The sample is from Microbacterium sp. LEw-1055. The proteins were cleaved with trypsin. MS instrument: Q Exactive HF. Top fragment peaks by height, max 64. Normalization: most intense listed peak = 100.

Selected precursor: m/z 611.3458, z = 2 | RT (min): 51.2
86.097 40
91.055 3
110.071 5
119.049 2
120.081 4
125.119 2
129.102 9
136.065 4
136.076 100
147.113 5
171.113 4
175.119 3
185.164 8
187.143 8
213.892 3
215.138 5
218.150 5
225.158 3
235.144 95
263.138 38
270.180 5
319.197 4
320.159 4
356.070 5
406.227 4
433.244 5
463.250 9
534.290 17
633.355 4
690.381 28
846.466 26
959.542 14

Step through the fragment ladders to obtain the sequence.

The precursor at m/z 611.3458 with charge 2+ has a neutral mass of 1220.677 Da.

Series: y; read from: C-terminus; start: water plus a proton (19.018):
y1 147.113: +128.095 = K
y2 218.150: +71.037 = A
y3 319.197: +101.047 = T
y4 406.227: +87.030 = S
y5 463.250: +57.023 = G
y6 534.290: +71.040 = A
y7 633.355: +99.065 = V
y8 690.381: +57.026 = G
y? 846.466: +156.085 = a gap that fits R, or G + V (order open)
y? 959.542: +113.076 = L/I
From the last y ion up to MH+: 262.14 = a gap that fits V + Y (order open)

b ladder as read from the N-terminus, with a proton (1.007) as the base:
b2 263.138: +262.131 = a gap that fits V + Y (order open)
b4 433.244: +170.106 = a gap that fits A + V, or G + L/I (order open)

Joining the ladders at b 433.244 and y 846.466: 57.02 = G
Joining the ladders at b 433.244 and y 690.381: 99.07 = V

What the steps support is <gap 262.131>LGVGVAGSTAK; they leave the rest open. Read L as L or I.

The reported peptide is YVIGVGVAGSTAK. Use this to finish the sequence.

The gap of 262.131 is YV, calculated 262.132.
The whole peptide comes to 1220.676 Da, against 1220.677 measured.

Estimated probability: 99%
Assigned peaks:
- y1, 147.113
- y2, 218.150
- y3, 319.197
- y4, 406.227
- y5, 463.250
- y6, 534.290
- y7, 633.355
- y8, 690.381
- y10, 846.466
- y11, 959.542
- b2, 263.138
- b4, 433.244
- y1-H2O, 129.102
- a2, 235.144
- internal IG, 171.113
- internal VIG, 270.180
- immonium L/I, 86.097
- immonium Y, 136.076